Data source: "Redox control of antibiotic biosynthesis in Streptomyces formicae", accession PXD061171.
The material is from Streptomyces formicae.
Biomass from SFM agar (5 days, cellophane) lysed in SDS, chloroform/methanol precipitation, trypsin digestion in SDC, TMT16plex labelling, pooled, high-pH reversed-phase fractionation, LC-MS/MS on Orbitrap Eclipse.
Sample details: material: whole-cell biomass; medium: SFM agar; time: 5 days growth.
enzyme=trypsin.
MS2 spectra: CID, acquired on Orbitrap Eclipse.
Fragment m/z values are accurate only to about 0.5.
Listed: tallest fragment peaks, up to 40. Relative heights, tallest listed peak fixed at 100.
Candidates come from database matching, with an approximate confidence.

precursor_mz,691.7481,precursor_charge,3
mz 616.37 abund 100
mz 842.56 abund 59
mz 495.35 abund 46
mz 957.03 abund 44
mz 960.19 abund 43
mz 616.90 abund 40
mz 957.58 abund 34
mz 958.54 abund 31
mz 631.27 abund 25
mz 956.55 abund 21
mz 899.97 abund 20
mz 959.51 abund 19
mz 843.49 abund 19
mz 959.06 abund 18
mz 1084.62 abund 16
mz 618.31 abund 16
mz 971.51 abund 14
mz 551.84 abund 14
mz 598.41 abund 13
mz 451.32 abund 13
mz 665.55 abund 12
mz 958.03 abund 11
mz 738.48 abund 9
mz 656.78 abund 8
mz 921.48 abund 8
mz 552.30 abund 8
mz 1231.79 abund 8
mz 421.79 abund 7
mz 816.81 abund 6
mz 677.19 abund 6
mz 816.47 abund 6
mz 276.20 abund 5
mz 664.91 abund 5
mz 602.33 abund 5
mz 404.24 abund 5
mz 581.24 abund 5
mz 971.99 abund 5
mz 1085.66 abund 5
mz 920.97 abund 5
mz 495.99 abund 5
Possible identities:
  [+304.2071]-HK[+304.2071]DLEPFFK[+304.2071] [0.99]
Molecular formula: C80[13C]21H156N16[15N]6O23 | Share of listed intensity explained: 44% | Cleavages seen: 7 of 8 | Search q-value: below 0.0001
Matched peaks:
mz 616.37 abund 100 b5++
mz 842.56 abund 59 y4
mz 495.35 abund 46 b3++
mz 957.03 abund 44 ?
mz 960.19 abund 43 ?
mz 616.90 abund 40 ?
mz 957.58 abund 34 ?
mz 958.54 abund 31 ?
mz 631.27 abund 25 ?
mz 956.55 abund 21 ?
mz 899.97 abund 20 ?
mz 959.51 abund 19 ?
mz 843.49 abund 19 y4 isotope
mz 959.06 abund 18 ?
mz 1084.62 abund 16 y6
mz 618.31 abund 16 ?
mz 971.51 abund 14 y5
mz 551.84 abund 14 b4++
mz 598.41 abund 13 y2
mz 451.32 abund 13 y1
mz 665.55 abund 12 ?
mz 958.03 abund 11 ?
mz 738.48 abund 9 b7++
mz 656.78 abund 8 ?
mz 921.48 abund 8 ?
mz 552.30 abund 8 ?
mz 1231.79 abund 8 b5
mz 421.79 abund 7 y4++
mz 816.81 abund 6 y8++
mz 677.19 abund 6 ?
mz 816.47 abund 6 ?
mz 276.20 abund 5 ?
mz 664.91 abund 5 b6++
mz 602.33 abund 5 ?
mz 404.24 abund 5 ?
mz 581.24 abund 5 ?
mz 971.99 abund 5 ?
mz 1085.66 abund 5 ?
mz 920.97 abund 5 ?
mz 495.99 abund 5 ?